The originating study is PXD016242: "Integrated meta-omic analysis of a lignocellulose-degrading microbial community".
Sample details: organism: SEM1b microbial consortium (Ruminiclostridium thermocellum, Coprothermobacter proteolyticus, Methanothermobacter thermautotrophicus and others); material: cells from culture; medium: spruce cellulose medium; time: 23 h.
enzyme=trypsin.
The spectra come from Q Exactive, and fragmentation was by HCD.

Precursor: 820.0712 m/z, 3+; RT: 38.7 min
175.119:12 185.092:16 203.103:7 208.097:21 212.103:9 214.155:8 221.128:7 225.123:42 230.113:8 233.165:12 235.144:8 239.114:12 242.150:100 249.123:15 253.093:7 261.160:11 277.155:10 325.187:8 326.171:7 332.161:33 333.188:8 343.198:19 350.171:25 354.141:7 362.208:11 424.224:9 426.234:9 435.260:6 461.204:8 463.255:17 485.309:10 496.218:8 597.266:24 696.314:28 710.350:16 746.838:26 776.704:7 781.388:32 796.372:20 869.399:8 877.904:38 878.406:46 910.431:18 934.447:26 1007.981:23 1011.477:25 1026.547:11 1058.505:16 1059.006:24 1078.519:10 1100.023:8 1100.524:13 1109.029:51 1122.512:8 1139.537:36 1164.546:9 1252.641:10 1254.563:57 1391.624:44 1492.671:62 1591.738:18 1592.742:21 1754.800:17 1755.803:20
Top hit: LQTTFIYVTHDQTEALTM[+31.9898]GTR
Assignment confidence: 0.90
Precursor mass error: +2.9 ppm
Matched intensity: 93%
Bonds covered: 18 of 20
Protein's organism: Acetivibrio thermocellus
Observed mass: 2457.192 Da
Peak annotations: y1 = 175.119 | int. TT-H2O = 185.092 | int. TT = 203.103 | int. QT-H2O = 212.103 | a2 = 214.155 | int. TF-CO = 221.128 | b2-NH3 = 225.123 | int. QT = 230.113 | int. FI-CO = 233.165 | int. TH = 239.114 | b2 = 242.150 | int. TF = 249.123 | int. HD = 253.093 | int. FI = 261.160 | int. IY = 277.155 | b3-H2O = 325.187 | b3-NH3 = 326.171 | int. TTF-H2O = 332.161 | y3 = 333.188 | b3 = 343.198 | int. TTF = 350.171 | int. THD = 354.141 | int. TFI = 362.208 | int. FIY = 424.224 | b4-H2O = 426.234 | int. TTFI = 463.255 | y4 = 496.218 | y5 = 597.266 | y12²⁺ = 696.314 | y6 = 710.350 | y13²⁺ = 746.838 | y7 = 781.388 | y14²⁺ = 796.372 | y15-NH3²⁺ = 869.399 | y15²⁺ = 877.904 | y15²⁺ M+1 = 878.406 | y8 = 910.431 | y16²⁺ = 934.447 | y17²⁺ = 1007.981 | y9 = 1011.477 | y18²⁺ = 1058.505 | y18²⁺ M+1 = 1059.006 | y19-H2O²⁺ = 1100.023 | y19-NH3²⁺ = 1100.524 | y19²⁺ = 1109.029 | y10-NH3 = 1122.512 | y10 = 1139.537 | y20-NH3²⁺ = 1164.546 | y11 = 1254.563 | y12 = 1391.624 | y13 = 1492.671 | y14 = 1591.738 | y14 M+1 = 1592.742 | y15 = 1754.800 | y15 M+1 = 1755.803